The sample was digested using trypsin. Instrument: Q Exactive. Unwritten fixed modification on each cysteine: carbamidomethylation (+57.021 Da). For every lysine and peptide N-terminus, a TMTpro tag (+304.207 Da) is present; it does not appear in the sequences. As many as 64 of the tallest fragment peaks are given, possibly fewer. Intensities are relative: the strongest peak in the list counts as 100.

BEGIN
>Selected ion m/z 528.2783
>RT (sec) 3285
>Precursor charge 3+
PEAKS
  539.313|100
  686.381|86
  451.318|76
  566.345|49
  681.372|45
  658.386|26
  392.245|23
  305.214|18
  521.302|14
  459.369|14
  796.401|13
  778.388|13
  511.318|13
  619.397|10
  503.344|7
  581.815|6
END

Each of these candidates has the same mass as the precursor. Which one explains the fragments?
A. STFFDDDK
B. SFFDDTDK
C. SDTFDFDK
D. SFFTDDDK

Candidate D, SFFTDDDK.

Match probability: 99%
Marked peaks: 305.214 tag ion | 392.245 b1 | 451.318 y1 | 511.318 a2 | 521.302 b2-H2O | 539.313 b2 | 566.345 y2 | 658.386 a3 | 681.372 y3 | 686.381 b3 | 778.388 y4-H2O | 796.401 y4